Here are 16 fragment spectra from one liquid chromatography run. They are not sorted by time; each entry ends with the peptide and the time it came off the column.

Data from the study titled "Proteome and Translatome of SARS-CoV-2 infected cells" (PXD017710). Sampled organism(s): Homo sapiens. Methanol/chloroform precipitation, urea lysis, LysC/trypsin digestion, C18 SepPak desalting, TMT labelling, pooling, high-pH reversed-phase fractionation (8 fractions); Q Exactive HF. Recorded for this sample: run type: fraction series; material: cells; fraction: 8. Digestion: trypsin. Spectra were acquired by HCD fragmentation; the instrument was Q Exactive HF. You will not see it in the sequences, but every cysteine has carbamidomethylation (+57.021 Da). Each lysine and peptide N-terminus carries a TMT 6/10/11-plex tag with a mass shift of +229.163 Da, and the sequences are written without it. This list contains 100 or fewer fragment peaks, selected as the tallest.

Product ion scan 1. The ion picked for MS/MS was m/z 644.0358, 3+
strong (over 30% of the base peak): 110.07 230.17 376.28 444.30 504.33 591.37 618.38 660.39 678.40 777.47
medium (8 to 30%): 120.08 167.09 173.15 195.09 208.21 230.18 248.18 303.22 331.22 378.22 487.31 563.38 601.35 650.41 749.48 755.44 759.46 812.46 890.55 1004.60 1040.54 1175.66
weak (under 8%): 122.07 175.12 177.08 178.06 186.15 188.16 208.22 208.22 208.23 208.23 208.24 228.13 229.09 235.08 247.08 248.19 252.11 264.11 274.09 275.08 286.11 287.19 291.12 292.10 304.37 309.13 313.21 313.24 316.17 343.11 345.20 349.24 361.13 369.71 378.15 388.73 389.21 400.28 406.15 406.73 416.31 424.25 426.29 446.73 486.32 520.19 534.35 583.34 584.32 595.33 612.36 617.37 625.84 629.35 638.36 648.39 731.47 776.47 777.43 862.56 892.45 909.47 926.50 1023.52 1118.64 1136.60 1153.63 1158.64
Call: TLFSVINNGHNQK
Conf.: 99%
Assignments: 110.07 immonium H | 120.08 immonium F | 167.09 internal GH-CO | 195.09 internal GH | 228.13 internal IN | 229.09 internal NN | 230.17 intact tag | 252.11 internal HN | 286.11 internal NNG | 303.22 a1 | 309.13 internal NGH | 331.22 b1 | 369.71 y4-NH3++ | 376.28 y1 | 378.22 y4++ | 406.73 y5++ | 416.31 a2 | 426.29 b2-H2O | 444.30 b2 | 486.32 y2-H2O | 487.31 y2-NH3 | 504.33 y2 | 563.38 a3 | 591.37 b3 | 601.35 y3-NH3 | 618.38 y3 | 638.36 p-NH3+++ | 650.41 a4 | 660.39 b4-H2O | 678.40 b4 | 749.48 a5 | 755.44 y4 | 759.46 b5-H2O | 777.47 b5 | 812.46 y5 | 862.56 a6 | 890.55 b6 | 909.47 y6-NH3 | 926.50 y6 | 1004.60 b7 | 1023.52 y7-NH3 | 1040.54 y7 | 1118.64 b8 | 1136.60 y8-NH3 | 1153.63 y8 | 1158.64 b9-NH3 | 1175.66 b9
Retention time: 69.2 min

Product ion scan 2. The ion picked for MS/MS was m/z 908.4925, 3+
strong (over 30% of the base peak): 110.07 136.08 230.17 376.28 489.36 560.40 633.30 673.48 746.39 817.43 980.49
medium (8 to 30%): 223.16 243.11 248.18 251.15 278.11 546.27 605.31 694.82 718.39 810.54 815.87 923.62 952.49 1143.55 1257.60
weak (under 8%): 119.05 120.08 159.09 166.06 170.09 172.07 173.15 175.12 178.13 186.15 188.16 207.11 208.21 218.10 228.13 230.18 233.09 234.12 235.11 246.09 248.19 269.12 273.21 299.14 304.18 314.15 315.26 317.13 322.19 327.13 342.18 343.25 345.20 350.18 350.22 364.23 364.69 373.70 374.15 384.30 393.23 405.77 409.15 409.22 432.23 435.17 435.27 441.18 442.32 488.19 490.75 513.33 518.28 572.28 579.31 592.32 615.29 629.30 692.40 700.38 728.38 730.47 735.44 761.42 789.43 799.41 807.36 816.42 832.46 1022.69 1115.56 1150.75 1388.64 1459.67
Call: DSNSLAYYNMANGAVIHLALK
Conf.: 99%
Assignments: 110.07 immonium H | 136.08 immonium Y | 172.07 internal NG | 207.11 internal AY-CO | 218.10 internal NM-CO | 223.16 internal IH-CO | 228.13 internal GAV | 230.17 intact tag | 235.11 internal AY | 243.11 internal ANG | 246.09 internal NM | 251.15 internal IH | 278.11 internal YN | 299.14 internal YY-CO | 314.15 internal ANGA | 317.13 internal NMA | 322.19 internal HLA | 327.13 internal YY | 342.18 internal NGAV | 345.20 b1 | 350.22 internal VIH | 364.23 internal IHL | 374.15 internal MANG | 376.28 y1 | 405.77 y5++ | 409.15 internal YNM | 432.23 b2 | 435.27 internal IHLA | 441.18 internal YYN | 489.36 y2 | 518.28 a3 | 546.27 b3 | 560.40 y3 | 605.31 a4 | 615.29 b4-H2O | 633.30 b4 | 673.48 y4 | 718.39 a5 | 728.38 b5-H2O | 746.39 b5 | 789.43 a6 | 799.41 b6-H2O | 810.54 y5 | 817.43 b6 | 923.62 y6 | 952.49 a7 | 980.49 b7 | 1022.69 y7 | 1115.56 a8 | 1143.55 b8 | 1150.75 y9 | 1257.60 b9 | 1388.64 b10 | 1459.67 b11
Retention time: 119.9 min

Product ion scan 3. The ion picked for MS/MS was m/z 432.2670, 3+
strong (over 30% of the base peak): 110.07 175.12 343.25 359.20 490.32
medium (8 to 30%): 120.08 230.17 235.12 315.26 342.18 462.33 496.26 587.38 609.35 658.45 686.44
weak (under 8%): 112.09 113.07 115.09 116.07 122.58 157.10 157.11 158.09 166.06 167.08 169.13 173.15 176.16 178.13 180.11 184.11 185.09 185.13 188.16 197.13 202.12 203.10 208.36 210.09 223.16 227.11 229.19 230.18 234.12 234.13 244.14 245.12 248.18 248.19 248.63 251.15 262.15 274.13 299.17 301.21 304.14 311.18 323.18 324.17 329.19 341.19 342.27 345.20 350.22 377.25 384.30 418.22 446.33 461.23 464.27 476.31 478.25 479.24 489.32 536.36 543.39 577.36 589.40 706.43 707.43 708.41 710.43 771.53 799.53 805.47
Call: LFPVLHPSR
Conf.: 99%
Assignments: 110.07 immonium H | 112.09 immonium R-NH3 | 120.08 immonium F | 157.10 internal PS-CO | 157.11 y1-H2O | 158.09 y1-NH3 | 167.08 internal PS-H2O | 169.13 internal PV-CO | 175.12 y1 | 180.11 y3++ | 185.09 internal PS | 197.13 internal PV | 223.16 internal LH-CO | 230.17 intact tag | 235.12 internal HP | 244.14 y2-H2O | 245.12 y2-NH3 | 248.63 y4++ | 251.15 internal LH | 262.15 y2 | 315.26 a1 | 341.19 y3-H2O | 342.18 y3-NH3 | 343.25 b1 | 350.22 internal VLH | 359.20 y3 | 462.33 a2 | 478.25 y4-H2O | 479.24 y4-NH3 | 490.32 b2 | 496.26 y4 | 587.38 b3 | 609.35 y5 | 658.45 a4 | 686.44 b4 | 708.41 y6 | 771.53 a5 | 799.53 b5 | 805.47 y7
Retention time: 68.2 min

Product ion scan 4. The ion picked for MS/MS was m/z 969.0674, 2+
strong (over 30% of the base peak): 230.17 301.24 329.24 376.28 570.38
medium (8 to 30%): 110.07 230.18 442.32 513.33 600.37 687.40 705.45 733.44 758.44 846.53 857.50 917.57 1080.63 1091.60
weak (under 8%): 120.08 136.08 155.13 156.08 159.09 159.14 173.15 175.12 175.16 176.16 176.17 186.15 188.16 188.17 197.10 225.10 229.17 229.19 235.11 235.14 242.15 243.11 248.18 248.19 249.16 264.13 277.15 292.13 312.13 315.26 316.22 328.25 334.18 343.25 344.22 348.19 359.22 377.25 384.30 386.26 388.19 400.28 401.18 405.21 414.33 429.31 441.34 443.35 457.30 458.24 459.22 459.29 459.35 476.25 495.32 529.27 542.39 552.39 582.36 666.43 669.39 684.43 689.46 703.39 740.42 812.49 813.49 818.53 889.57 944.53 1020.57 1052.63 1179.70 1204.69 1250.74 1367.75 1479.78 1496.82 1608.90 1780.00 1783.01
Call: VIQYLAYVASSHK
Conf.: 99%
Assignments: 110.07 immonium H | 136.08 immonium Y | 197.10 internal SH-CO | 225.10 internal SH | 230.17 intact tag | 235.11 internal AY | 242.15 internal IQ | 249.16 internal YL-CO | 264.13 internal QY-CO | 277.15 internal YL | 292.13 internal QY | 301.24 a1 | 312.13 internal SSH | 329.24 b1 | 334.18 internal AYV | 348.19 internal YLA | 376.28 y1 | 405.21 internal IQY | 414.33 a2 | 442.32 b2 | 476.25 internal QYLA | 495.32 y2-H2O | 513.33 y2 | 542.39 a3 | 570.38 b3 | 582.36 y3-H2O | 600.37 y3 | 669.39 y4-H2O | 687.40 y4 | 705.45 a4 | 733.44 b4 | 740.42 y5-H2O | 758.44 y5 | 818.53 a5 | 846.53 b5 | 857.50 y6 | 889.57 a6 | 917.57 b6 | 1020.57 y7 | 1052.63 a7 | 1080.63 b7 | 1091.60 y8 | 1179.70 b8 | 1204.69 y9 | 1250.74 b9 | 1367.75 y10 | 1608.90 y12
Retention time: 118.7 min

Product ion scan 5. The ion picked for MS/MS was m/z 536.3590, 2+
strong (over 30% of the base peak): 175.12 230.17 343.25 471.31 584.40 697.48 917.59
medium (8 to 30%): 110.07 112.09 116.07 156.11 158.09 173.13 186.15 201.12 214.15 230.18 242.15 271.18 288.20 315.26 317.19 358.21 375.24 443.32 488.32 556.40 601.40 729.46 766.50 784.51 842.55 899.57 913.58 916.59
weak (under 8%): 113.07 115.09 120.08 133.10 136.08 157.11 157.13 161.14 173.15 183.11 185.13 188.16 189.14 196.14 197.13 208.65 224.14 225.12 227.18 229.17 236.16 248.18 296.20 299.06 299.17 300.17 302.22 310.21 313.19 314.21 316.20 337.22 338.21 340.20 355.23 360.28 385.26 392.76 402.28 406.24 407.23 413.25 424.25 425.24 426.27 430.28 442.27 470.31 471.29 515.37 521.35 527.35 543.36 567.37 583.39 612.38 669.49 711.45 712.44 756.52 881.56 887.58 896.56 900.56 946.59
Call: LQILSLR
Conf.: 99%
Assignments: 112.09 immonium R-NH3 | 157.11 y1-H2O | 158.09 y1-NH3 | 173.13 internal LS-CO | 175.12 y1 | 183.11 internal LS-H2O | 201.12 internal LS | 214.15 internal QI-CO | 227.18 internal IL | 230.17 intact tag | 242.15 internal QI | 271.18 y2-NH3 | 288.20 y2 | 296.20 internal ILS-H2O | 314.21 internal ILS | 315.26 a1 | 343.25 b1 | 355.23 internal QIL | 358.21 y3-NH3 | 375.24 y3 | 442.27 internal QILS | 443.32 a2 | 470.31 y4-H2O | 471.29 y4-NH3 | 471.31 b2 | 488.32 y4 | 527.35 p-H2O++ | 556.40 a3 | 567.37 b3-NH3 | 583.39 y5-H2O | 584.40 b3 | 601.40 y5 | 669.49 a4 | 697.48 b4 | 711.45 y6-H2O | 712.44 y6-NH3 | 729.46 y6 | 756.52 a5 | 766.50 b5-H2O | 784.51 b5
Retention time: 91.3 min

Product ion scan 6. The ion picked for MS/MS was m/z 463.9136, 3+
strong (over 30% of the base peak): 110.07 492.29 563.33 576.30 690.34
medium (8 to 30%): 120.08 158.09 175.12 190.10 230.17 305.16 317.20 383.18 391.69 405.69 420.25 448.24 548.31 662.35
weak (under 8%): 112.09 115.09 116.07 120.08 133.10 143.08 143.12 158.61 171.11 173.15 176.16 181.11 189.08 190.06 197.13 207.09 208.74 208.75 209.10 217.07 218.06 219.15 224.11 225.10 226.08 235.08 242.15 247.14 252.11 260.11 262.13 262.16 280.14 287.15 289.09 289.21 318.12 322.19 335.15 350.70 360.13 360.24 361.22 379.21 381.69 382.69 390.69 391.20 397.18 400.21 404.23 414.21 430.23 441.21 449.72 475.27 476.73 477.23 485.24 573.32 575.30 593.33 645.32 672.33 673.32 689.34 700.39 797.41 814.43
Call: SMQNHAAVFR
Conf.: 99%
Assignments: 110.07 immonium H | 112.09 immonium R-NH3 | 115.09 internal AA-CO | 120.08 immonium F | 143.08 internal AA | 143.12 internal AV-CO | 158.09 y1-NH3 | 171.11 internal AV | 175.12 y1 | 181.11 internal HA-CO | 209.10 internal HA | 219.15 internal VF-CO | 224.11 internal NH-CO | 230.17 intact tag | 242.15 internal AAV | 247.14 internal VF | 252.11 internal NH | 260.11 internal MQ | 280.14 internal HAA | 289.21 a1 | 305.16 y2-NH3 | 317.20 b1 | 322.19 y2 | 350.70 y6++ | 379.21 internal HAAV | 404.23 y3-NH3 | 405.69 b5-NH3++ | 414.21 b5++ | 420.25 a2 | 430.23 b2-H2O | 441.21 b6-NH3++ | 448.24 b2 | 449.72 b6++ | 475.27 y4-NH3 | 476.73 b7-NH3++ | 477.23 b7-NH3++ iso1 | 485.24 b7++ | 492.29 y4 | 548.31 a3 | 563.33 y5 | 576.30 b3 | 662.35 a4 | 672.33 b4-H2O | 673.32 b4-NH3 | 690.34 b4 | 700.39 y6 | 797.41 y7-NH3 | 814.43 y7
Retention time: 21.9 min

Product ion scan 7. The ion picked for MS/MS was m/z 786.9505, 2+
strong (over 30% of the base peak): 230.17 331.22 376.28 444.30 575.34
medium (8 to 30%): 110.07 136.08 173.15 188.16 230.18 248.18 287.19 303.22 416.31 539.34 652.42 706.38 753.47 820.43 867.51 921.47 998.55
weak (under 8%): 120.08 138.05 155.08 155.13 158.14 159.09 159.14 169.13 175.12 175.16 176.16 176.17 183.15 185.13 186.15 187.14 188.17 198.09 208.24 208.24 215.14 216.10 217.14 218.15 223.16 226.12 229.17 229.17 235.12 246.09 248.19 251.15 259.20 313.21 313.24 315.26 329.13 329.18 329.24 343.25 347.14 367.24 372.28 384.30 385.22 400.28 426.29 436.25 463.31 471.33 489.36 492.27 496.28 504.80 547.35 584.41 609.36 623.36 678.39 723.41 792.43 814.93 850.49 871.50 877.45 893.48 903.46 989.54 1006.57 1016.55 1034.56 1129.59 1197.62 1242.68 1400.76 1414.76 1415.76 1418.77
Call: TLMMNTLYK
Conf.: 99%
Assignments: 136.08 immonium Y | 187.14 internal TL-CO | 198.09 internal NT-H2O | 215.14 internal TL | 216.10 internal NT | 230.17 intact tag | 246.09 internal MN | 303.22 a1 | 329.13 internal MNT-H2O | 329.18 internal NTL | 331.22 b1 | 347.14 internal MNT | 376.28 y1 | 416.31 a2 | 426.29 b2-H2O | 444.30 b2 | 539.34 y2 | 547.35 a3 | 575.34 b3 | 652.42 y3 | 678.39 a4 | 706.38 b4 | 753.47 y4 | 792.43 a5 | 820.43 b5 | 850.49 y5-NH3 | 867.51 y5 | 893.48 a6 | 903.46 b6-H2O | 921.47 b6 | 998.55 y6 | 1006.57 a7 | 1016.55 b7-H2O | 1034.56 b7 | 1129.59 y7 | 1197.62 b8 | 1242.68 y8
Retention time: 89.2 min

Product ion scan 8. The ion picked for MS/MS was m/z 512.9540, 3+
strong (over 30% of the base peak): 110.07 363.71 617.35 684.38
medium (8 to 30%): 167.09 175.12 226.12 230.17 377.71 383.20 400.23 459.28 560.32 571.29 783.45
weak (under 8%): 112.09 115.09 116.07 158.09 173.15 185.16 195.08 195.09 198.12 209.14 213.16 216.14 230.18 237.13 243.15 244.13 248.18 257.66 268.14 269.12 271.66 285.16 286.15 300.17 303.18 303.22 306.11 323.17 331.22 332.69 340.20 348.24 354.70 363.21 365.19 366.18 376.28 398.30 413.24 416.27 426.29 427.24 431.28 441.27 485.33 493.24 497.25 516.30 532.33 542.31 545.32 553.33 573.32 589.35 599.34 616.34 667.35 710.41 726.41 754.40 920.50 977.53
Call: TQTGHVLGNPQR
Conf.: 99%
Assignments: 110.07 immonium H | 112.09 immonium R-NH3 | 158.09 y1-NH3 | 167.09 internal GH-CO | 175.12 y1 | 185.16 internal VL-CO | 195.09 internal GH | 198.12 internal PQ-CO | 209.14 internal HV-CO | 213.16 internal VL | 226.12 internal PQ | 230.17 intact tag | 237.13 internal HV | 269.12 internal GNP | 285.16 internal LGN | 286.15 y5++ | 303.18 y2 | 303.22 a1 | 331.22 b1 | 377.71 b5++ | 383.20 y3-NH3 | 400.23 y3 | 427.24 b6++ | 431.28 a2 | 441.27 b2-H2O | 459.28 b2 | 497.25 y4-NH3 | 532.33 a3 | 542.31 b3-H2O | 560.32 b3 | 571.29 y5 | 589.35 a4 | 599.34 b4-H2O | 617.35 b4 | 667.35 y6-NH3 | 684.38 y6 | 726.41 a5 | 754.40 b5 | 783.45 y7 | 920.50 y8 | 977.53 y9
Retention time: 13.8 min

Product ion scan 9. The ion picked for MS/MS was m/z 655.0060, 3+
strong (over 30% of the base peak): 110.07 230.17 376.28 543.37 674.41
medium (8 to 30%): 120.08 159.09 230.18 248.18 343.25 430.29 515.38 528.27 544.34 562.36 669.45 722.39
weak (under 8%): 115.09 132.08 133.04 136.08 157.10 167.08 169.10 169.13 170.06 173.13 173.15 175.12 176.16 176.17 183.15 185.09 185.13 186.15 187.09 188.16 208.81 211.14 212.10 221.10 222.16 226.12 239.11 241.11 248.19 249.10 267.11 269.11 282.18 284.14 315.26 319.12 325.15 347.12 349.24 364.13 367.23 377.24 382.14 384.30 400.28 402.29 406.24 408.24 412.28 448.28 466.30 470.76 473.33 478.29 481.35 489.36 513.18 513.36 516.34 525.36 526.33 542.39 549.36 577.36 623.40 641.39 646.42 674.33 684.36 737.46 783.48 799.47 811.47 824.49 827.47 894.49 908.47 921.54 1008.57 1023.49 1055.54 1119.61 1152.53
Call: ISIMHEDWCWK
Conf.: 99%
Assignments: 110.07 immonium H | 133.04 immonium C(cam) | 159.09 immonium W | 230.17 intact tag | 239.11 internal HE-CO | 241.11 internal MH-CO | 249.10 internal HE-H2O | 267.11 internal HE | 269.11 internal MH | 315.26 a1 | 319.12 internal WC-CO | 343.25 b1 | 347.12 internal WC | 364.13 internal HED-H2O | 376.28 y1 | 382.14 internal HED | 402.29 a2 | 406.24 b5++ | 412.28 b2-H2O | 430.29 b2 | 470.76 b6++ | 513.18 internal MHED | 515.38 a3 | 525.36 b3-H2O | 528.27 b7++ | 543.37 b3 | 562.36 y2 | 646.42 a4 | 674.41 b4 | 722.39 y3 | 783.48 a5 | 811.47 b5 | 908.47 y4 | 1023.49 y5 | 1055.54 b7 | 1152.53 y6
Retention time: 100.1 min

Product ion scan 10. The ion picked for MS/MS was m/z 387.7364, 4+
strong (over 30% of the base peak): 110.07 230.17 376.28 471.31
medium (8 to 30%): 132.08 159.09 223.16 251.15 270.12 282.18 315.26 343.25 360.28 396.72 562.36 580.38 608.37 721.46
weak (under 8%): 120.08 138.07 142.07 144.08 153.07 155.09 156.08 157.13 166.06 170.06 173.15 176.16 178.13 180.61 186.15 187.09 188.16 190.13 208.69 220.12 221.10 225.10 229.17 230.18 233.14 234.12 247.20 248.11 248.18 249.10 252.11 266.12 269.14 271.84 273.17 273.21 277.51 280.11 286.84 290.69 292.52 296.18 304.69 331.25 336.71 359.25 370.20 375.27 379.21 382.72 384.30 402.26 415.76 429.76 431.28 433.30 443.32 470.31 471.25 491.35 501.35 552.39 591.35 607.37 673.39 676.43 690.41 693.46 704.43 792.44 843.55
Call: LQHLHQWK
Conf.: 99%
Assignments: 110.07 immonium H | 159.09 immonium W | 223.16 internal HL-CO | 230.17 intact tag | 251.15 internal HL | 266.12 internal QH | 273.17 y2-NH3++ | 286.84 b5+++ | 296.18 b3-NH3++ | 304.69 b3++ | 315.26 a1 | 343.25 b1 | 359.25 y1-NH3 | 376.28 y1 | 379.21 internal QHL | 429.76 b5++ | 443.32 a2 | 471.31 b2 | 562.36 y2 | 580.38 a3 | 591.35 b3-NH3 | 608.37 b3 | 673.39 y3-NH3 | 690.41 y3 | 693.46 a4 | 704.43 b4-NH3 | 721.46 b4
Retention time: 38.1 min

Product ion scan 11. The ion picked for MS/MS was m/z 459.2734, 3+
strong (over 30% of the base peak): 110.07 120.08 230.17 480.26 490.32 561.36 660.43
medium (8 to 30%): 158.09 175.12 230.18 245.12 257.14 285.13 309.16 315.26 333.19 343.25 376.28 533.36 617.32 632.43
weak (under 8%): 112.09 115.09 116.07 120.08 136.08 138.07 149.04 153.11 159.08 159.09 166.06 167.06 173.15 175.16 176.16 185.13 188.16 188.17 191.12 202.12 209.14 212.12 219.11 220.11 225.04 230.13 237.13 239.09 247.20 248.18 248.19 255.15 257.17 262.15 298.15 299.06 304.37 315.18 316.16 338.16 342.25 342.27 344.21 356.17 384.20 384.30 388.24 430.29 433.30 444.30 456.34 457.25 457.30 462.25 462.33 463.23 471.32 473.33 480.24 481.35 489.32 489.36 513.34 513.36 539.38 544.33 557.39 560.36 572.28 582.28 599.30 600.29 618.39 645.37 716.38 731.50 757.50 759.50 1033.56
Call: LFAVVHFASR
Conf.: 99%
Assignments: 110.07 immonium H | 112.09 immonium R-NH3 | 120.08 immonium F | 158.09 y1-NH3 | 159.08 internal AS | 175.12 y1 | 191.12 internal FA-CO | 209.14 internal VH-CO | 219.11 internal FA | 230.17 intact tag | 237.13 internal VH | 245.12 y2-NH3 | 257.14 internal HF-CO | 262.15 y2 | 285.13 internal HF | 309.16 y5++ | 315.18 y3-H2O | 315.26 a1 | 316.16 y3-NH3 | 333.19 y3 | 343.25 b1 | 356.17 internal HFA | 384.20 internal VHF | 462.25 y4-H2O | 462.33 a2 | 463.23 y4-NH3 | 480.26 y4 | 490.32 b2 | 533.36 a3 | 561.36 b3 | 599.30 y5-H2O | 600.29 y5-NH3 | 617.32 y5 | 632.43 a4 | 660.43 b4 | 716.38 y6 | 731.50 a5 | 759.50 b5 | 1033.56 y9
Retention time: 89.3 min

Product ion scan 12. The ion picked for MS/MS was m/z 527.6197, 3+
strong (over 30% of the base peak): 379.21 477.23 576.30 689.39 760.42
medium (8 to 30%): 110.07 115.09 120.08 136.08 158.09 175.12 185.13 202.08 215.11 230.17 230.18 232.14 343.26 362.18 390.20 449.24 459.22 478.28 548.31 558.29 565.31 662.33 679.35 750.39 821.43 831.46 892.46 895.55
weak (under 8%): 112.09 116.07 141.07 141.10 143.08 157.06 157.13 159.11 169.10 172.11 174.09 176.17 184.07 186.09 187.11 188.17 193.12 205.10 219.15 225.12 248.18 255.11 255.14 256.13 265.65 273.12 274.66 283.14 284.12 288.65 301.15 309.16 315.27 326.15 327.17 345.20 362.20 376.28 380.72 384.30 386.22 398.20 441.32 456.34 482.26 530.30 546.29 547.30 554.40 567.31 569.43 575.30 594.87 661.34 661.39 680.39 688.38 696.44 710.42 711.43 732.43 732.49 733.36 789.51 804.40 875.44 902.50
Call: CSVLAAANSVFGR
Conf.: 99%
Assignments: 112.09 immonium R-NH3 | 115.09 internal AA-CO | 120.08 immonium F | 143.08 internal AA | 157.13 internal LA-CO | 158.09 y1-NH3 | 159.11 internal SV-CO | 169.10 internal SV-H2O | 174.09 internal NS-CO | 175.12 y1 | 184.07 internal NS-H2O | 185.13 internal LA | 186.09 internal AN | 187.11 internal SV | 202.08 internal NS | 205.10 internal FG | 215.11 y2-NH3 | 230.17 intact tag | 232.14 y2 | 255.11 internal ANS-H2O | 273.12 internal ANS | 283.14 internal NSV-H2O | 301.15 internal NSV | 362.18 y3-NH3 | 362.20 a1 | 379.21 y3 | 390.20 b1 | 449.24 a2 | 459.22 b2-H2O | 477.23 b2 | 478.28 y4 | 547.30 y5-H2O | 548.31 a3 | 558.29 b3-H2O | 565.31 y5 | 576.30 b3 | 661.34 y6-H2O | 661.39 a4 | 662.33 y6-NH3 | 679.35 y6 | 689.39 b4 | 732.43 a5 | 733.36 y7-NH3 | 750.39 y7 | 760.42 b5 | 804.40 y8-NH3 | 821.43 y8 | 831.46 b6 | 875.44 y9-NH3 | 892.46 y9 | 902.50 b7
Retention time: 94.8 min

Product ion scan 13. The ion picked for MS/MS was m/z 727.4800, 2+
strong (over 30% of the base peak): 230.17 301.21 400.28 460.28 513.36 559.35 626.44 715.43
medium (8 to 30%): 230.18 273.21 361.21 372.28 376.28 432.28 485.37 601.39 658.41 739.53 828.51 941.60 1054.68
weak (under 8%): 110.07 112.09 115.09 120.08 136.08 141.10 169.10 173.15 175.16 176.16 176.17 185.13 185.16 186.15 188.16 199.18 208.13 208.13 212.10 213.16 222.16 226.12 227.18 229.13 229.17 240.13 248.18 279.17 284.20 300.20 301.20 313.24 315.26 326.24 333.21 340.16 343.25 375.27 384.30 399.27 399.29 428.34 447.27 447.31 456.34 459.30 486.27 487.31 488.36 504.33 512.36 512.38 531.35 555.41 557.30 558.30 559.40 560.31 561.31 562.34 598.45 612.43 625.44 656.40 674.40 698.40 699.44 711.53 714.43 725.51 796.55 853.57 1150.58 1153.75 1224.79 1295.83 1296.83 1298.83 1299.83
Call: AVILIGGPQK
Conf.: 99%
Assignments: 185.16 internal VI-CO | 199.18 internal IL-CO | 212.10 internal GGP | 213.16 internal VI | 226.12 internal PQ | 227.18 internal IL | 230.17 intact tag | 273.21 a1 | 284.20 internal LIG | 301.21 b1 | 326.24 internal VIL | 340.16 internal GGPQ | 372.28 a2 | 376.28 y1 | 400.28 b2 | 485.37 a3 | 487.31 y2-NH3 | 504.33 y2 | 513.36 b3 | 598.45 a4 | 601.39 y3 | 626.44 b4 | 658.41 y4 | 698.40 y5-NH3 | 711.53 a5 | 715.43 y5 | 739.53 b5 | 796.55 b6 | 828.51 y6 | 853.57 b7 | 941.60 y7 | 1054.68 y8 | 1153.75 y9
Retention time: 80.3 min

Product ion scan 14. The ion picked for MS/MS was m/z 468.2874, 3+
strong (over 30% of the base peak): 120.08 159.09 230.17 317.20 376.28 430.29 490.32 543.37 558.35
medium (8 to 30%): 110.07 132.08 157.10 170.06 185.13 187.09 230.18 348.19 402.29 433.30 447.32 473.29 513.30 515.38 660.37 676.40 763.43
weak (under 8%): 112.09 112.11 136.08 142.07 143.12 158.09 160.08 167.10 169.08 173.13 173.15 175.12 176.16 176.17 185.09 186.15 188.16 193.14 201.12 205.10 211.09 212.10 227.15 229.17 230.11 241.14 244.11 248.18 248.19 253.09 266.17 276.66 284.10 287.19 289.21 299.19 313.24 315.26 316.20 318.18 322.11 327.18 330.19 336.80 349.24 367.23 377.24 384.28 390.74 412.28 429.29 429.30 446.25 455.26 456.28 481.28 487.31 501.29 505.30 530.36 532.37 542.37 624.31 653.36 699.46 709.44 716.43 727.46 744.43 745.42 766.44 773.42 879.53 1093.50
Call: SLIPSWNK
Conf.: 99%
Assignments: 157.10 internal PS-CO | 159.09 immonium W | 185.09 internal PS | 230.17 intact tag | 289.21 a1 | 317.20 b1 | 330.19 y3-NH3++ | 376.28 y1 | 402.29 a2 | 412.28 b2-H2O | 430.29 b2 | 473.29 y2-NH3 | 490.32 y2 | 515.38 a3 | 543.37 b3 | 676.40 y3 | 699.46 a5 | 709.44 b5-H2O | 727.46 b5 | 745.42 y4-H2O | 763.43 y4
Retention time: 89.6 min

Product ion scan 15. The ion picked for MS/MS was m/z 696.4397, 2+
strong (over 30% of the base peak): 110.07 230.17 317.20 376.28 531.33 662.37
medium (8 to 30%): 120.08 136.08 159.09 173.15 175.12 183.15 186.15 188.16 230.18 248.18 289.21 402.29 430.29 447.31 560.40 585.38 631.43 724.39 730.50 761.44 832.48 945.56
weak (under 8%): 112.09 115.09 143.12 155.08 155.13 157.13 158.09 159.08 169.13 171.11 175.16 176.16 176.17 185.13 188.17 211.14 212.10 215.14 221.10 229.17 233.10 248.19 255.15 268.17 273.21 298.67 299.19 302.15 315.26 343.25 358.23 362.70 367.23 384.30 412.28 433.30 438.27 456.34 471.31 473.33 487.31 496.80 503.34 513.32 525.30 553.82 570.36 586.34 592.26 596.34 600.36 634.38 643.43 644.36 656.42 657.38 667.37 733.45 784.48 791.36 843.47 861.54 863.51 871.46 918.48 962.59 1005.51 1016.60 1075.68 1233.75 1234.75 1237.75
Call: SLTMVALAK
Conf.: 99%
Assignments: 230.17 intact tag | 289.21 a1 | 302.15 internal MVA | 317.20 b1 | 376.28 y1 | 402.29 a2 | 412.28 b2-H2O | 430.29 b2 | 447.31 y2 | 503.34 a3 | 513.32 b3-H2O | 531.33 b3 | 560.40 y3 | 631.43 y4 | 634.38 a4 | 644.36 b4-H2O | 662.37 b4 | 730.50 y5 | 733.45 a5 | 761.44 b5 | 832.48 b6 | 861.54 y6 | 945.56 b7 | 962.59 y7 | 1016.60 b8 | 1075.68 y8
Retention time: 89.5 min

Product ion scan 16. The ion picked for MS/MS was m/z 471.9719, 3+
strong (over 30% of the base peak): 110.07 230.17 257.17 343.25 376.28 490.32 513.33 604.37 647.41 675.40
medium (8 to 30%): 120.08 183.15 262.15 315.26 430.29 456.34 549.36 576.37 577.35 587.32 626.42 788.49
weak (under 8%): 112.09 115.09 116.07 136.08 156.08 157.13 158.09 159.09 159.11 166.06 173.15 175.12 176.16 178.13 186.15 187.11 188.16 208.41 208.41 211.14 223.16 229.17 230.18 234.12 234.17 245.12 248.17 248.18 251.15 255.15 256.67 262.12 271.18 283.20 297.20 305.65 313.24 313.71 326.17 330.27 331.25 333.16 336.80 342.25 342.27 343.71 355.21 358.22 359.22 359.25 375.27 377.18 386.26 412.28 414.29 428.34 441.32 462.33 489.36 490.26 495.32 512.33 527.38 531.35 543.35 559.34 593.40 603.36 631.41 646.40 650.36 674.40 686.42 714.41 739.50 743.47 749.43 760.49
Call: LFNAIIHK
Conf.: 99%
Assignments: 110.07 immonium H | 120.08 immonium F | 223.16 internal IH-CO | 230.17 intact tag | 234.12 internal FN-CO | 251.15 internal IH | 257.17 y2++ | 262.12 internal FN | 313.71 y3++ | 315.26 a1 | 333.16 internal FNA | 343.25 b1 | 359.25 y1-NH3 | 376.28 y1 | 462.33 a2 | 490.32 b2 | 495.32 y2-H2O | 513.33 y2 | 576.37 a3 | 604.37 b3 | 626.42 y3 | 647.41 a4 | 675.40 b4 | 739.50 y4 | 760.49 a5 | 788.49 b5
Retention time: 87.0 min